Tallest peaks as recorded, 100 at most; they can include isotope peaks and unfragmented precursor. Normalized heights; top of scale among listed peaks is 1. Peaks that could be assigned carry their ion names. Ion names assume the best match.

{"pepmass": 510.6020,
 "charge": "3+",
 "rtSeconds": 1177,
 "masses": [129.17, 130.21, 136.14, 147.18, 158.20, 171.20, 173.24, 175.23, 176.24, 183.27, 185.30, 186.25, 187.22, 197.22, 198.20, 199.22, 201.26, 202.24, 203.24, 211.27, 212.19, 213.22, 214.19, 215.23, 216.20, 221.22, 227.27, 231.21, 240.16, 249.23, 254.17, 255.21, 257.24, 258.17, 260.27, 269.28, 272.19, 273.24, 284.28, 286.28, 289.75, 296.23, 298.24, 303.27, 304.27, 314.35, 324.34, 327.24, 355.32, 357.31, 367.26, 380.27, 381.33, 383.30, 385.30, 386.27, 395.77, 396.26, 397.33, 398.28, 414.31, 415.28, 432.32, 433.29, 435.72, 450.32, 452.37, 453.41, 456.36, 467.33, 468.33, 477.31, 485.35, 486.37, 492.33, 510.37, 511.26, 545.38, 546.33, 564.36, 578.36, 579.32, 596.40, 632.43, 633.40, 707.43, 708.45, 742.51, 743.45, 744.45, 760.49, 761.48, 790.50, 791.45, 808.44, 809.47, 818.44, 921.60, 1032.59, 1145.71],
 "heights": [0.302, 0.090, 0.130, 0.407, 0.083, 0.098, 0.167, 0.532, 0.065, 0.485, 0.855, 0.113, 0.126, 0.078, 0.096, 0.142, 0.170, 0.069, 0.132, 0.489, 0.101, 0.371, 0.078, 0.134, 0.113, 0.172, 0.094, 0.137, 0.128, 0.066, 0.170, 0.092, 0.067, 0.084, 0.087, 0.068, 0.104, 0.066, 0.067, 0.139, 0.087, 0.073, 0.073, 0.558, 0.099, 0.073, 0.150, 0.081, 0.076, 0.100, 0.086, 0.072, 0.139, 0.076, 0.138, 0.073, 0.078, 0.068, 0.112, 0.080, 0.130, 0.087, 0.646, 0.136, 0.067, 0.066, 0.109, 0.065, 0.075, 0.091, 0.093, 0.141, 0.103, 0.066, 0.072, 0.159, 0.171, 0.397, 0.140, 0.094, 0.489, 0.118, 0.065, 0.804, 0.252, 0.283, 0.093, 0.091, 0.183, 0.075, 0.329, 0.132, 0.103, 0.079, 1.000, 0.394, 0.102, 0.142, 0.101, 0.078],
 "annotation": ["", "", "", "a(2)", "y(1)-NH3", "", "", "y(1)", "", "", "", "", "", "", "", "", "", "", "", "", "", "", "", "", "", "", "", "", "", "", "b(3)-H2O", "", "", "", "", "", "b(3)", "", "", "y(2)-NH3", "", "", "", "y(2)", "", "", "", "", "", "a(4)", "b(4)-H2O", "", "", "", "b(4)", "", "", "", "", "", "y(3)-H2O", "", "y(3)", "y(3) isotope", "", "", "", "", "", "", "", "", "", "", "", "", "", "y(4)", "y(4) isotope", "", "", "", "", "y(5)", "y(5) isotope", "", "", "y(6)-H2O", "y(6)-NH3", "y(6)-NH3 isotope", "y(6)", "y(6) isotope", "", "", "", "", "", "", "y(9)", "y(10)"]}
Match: SSPLLGSQQSIEQR
Reliability: 99%
Not ruled out: none in contention
Mods: none | Elemental formula: C63H108N20O24 | Theoretical neutral mass: 1528.7845 Da | Protein match: Apolipophorins (LOC408961, A0A7M7SQ18) | Protein positions: 213-226 | Species: Apis mellifera | Residues whose order the peaks leave open: S1-P3, G6-Q8

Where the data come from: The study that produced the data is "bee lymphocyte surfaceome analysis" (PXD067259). Material from Apis mellifera was analysed. Cleaved with trypsin. Acquisition: HCD on Orbitrap Exploris 240. The fragment scans are low resolution (about ±0.5 m/z).